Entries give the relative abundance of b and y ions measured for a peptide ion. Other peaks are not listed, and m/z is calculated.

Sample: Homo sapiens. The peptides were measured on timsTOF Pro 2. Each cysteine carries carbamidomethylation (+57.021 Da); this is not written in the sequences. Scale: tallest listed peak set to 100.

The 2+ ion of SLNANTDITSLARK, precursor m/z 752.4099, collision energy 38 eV
303.214 100 y2
315.166 68 b3
386.203 35 b4
500.246 54 b5
574.367 55 y5
601.294 45 b6
675.415 6 y6
716.321 28 b7
788.499 6 y7
903.526 30 y8
1004.573 34 y9
1118.616 38 y10
1189.654 13 y11
1201.606 31 b12
1303.696 60 y12

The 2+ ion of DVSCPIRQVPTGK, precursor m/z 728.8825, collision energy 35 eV
302.135 87 b3
402.235 90 y4
462.165 100 b4
898.547 93 y8
995.600 36 y9
1055.530 95 b9
1155.630 36 y10
1253.631 84 b11
1310.652 83 b12

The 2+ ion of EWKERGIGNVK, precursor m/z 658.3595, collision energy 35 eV
573.267 33 b4
729.368 28 b5
743.452 45 y7
872.495 76 y8
899.473 100 b7
956.495 51 b8
1000.590 65 y9
1169.606 21 b10

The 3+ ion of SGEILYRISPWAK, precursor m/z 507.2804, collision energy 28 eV
274.103 44 b3
466.764 72 b8++
501.282 64 y4
510.785 86 y8++
567.327 93 y9++
588.314 38 y5
623.869 100 y10++
688.390 55 y11++
716.901 56 y12++
857.499 41 y7
932.520 52 b8
1020.562 23 y8
1116.605 22 b10

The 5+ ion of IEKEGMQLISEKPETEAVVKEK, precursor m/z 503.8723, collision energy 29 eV
276.155 35 y2
344.670 20 b6++
404.250 67 y3
408.700 70 b7++
452.261 49 y8++
465.242 27 b8++
500.271 39 b4
503.319 100 y4
557.293 55 b5
565.300 33 b10++
565.309 89 y10++
602.387 41 y5
629.356 35 y11++
673.424 35 y6
688.333 26 b6
693.869 35 b12++
693.877 32 y12++
737.393 34 y13++
742.395 28 b13++
793.935 74 y14++
802.467 23 y7
816.392 39 b7
850.477 39 y15++
903.515 44 y8
914.507 17 y16++
929.476 56 b8
957.480 17 b17++
1008.538 28 y18++
1032.557 42 y9
1042.560 16 b9
1129.592 23 b10
1129.610 58 y10
1257.705 19 y11
1258.635 28 b11
1386.747 18 y12
1473.780 32 y13